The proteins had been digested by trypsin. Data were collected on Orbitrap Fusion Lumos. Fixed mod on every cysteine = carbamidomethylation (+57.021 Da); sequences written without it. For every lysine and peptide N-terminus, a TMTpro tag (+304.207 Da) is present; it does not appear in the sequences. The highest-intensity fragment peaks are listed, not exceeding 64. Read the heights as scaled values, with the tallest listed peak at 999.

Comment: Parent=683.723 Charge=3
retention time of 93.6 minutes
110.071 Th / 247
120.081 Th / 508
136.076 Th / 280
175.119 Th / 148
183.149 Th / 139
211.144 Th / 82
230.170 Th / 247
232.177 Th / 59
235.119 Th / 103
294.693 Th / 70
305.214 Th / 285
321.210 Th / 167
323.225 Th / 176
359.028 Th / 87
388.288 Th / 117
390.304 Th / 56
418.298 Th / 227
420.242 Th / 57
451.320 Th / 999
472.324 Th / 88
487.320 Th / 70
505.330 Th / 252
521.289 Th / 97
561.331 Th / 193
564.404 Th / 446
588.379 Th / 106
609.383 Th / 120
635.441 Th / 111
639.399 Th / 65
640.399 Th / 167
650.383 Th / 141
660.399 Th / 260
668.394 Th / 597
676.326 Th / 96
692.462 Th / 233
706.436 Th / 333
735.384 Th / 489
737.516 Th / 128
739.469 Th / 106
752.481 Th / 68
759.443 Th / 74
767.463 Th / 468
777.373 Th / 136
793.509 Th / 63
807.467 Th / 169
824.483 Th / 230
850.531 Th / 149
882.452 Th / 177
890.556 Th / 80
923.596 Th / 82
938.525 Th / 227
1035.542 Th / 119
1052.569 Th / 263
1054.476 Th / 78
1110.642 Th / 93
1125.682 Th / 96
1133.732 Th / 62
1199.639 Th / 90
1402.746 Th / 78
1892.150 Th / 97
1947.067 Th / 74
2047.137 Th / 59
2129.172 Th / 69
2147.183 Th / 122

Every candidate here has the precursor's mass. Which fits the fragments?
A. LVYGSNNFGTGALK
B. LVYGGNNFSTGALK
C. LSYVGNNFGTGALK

Candidate C: LSYVGNNFGTGALK.

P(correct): 99%
Peak annotations:
* 120.081 = immonium F
* 136.076 = immonium Y
* 305.214 = cleaved tag
* 390.304 = a1
* 418.298 = b1
* 451.320 = y1
* 487.320 = b2-H2O
* 505.330 = b2
* 564.404 = y2
* 635.441 = y3
* 640.399 = a3
* 650.383 = b3-H2O
* 668.394 = b3
* 692.462 = y4
* 739.469 = a4
* 767.463 = b4
* 793.509 = y5
* 824.483 = b5
* 850.531 = y6
* 938.525 = b6
* 1035.542 = b7-NH3
* 1052.569 = b7
* 1199.639 = b8
Likely also present: KWPLYLSTK, charge 3, m/z 683.43; its peaks: y3 639.399, y4 752.481, b2 923.596, y7 1125.682, b4 1133.732